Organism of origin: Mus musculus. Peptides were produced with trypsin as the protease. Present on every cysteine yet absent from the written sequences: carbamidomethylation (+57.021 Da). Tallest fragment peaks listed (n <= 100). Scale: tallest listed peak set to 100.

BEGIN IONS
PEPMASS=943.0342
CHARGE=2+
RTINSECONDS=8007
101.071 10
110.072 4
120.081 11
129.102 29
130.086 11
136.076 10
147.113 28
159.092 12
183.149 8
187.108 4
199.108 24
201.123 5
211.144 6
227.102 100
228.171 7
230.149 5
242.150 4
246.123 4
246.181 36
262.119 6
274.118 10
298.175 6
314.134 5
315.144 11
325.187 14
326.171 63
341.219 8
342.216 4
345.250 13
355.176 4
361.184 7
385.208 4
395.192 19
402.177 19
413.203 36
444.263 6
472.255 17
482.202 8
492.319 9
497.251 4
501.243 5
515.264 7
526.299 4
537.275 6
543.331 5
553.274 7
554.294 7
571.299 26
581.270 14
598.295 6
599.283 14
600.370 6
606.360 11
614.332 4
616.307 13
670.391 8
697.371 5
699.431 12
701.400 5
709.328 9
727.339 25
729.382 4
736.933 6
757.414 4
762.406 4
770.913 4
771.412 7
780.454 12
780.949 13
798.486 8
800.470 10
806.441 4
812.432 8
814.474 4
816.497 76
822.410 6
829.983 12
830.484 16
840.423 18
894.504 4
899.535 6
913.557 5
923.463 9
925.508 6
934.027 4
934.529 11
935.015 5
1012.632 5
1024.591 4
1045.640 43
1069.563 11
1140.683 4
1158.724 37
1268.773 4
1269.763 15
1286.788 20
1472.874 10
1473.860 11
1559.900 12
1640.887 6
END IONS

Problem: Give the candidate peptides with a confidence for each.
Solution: PEVSWQLTKPLNFVVK, firm

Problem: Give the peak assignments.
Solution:
y1: 147.113
y2: 246.181
y3: 345.250
y4: 492.319
y5: 606.360
y7: 816.497
y9: 1045.640
y10: 1158.724
y11: 1286.788
y12: 1472.874
y12 2+: 736.933
y13: 1559.900
y13 2+: 780.454
y14 2+: 829.983
y15 2+: 894.504
b2: 227.102
b3: 326.171
b4: 413.203
b5: 599.283
b6: 727.339
b7: 840.423
b9: 1069.563
b12 2+: 697.371
b13 2+: 770.913
y1-H2O: 129.102
y1-NH3: 130.086
y2-H2O: 228.171
y11-H2O: 1268.773
y11-NH3: 1269.763
b4-H2O: 395.192
b5-H2O: 581.270
b6-H2O: 709.328
b7-H2O: 822.410
b8-H2O: 923.463
b13-NH3 2+: 762.406
a2: 199.108
a3: 298.175
a4: 385.208
a7: 812.432
precursor-H2O 2+: 934.027
internal PL-CO: 183.149
internal VS: 187.108
internal PL: 211.144
internal TK: 230.149
internal QL: 242.150
internal SW-CO: 246.123
internal NF: 262.119
internal SW: 274.118
internal WQ: 315.144
internal PLN: 325.187
internal NFV: 361.184
internal SWQ: 402.177
internal PLNF: 472.255
internal VSWQ: 501.243
internal SWQL: 515.264
internal PLNFVV: 670.391
Q immonium: 101.071
F immonium: 120.081
W immonium: 159.092
b13 2+ iso1: 771.412
y13 2+ iso1: 780.949
y14 2+ iso1: 830.484

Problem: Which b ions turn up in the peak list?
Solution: b2, b3, b4, b5, b6, b7, b9, b12 and b13.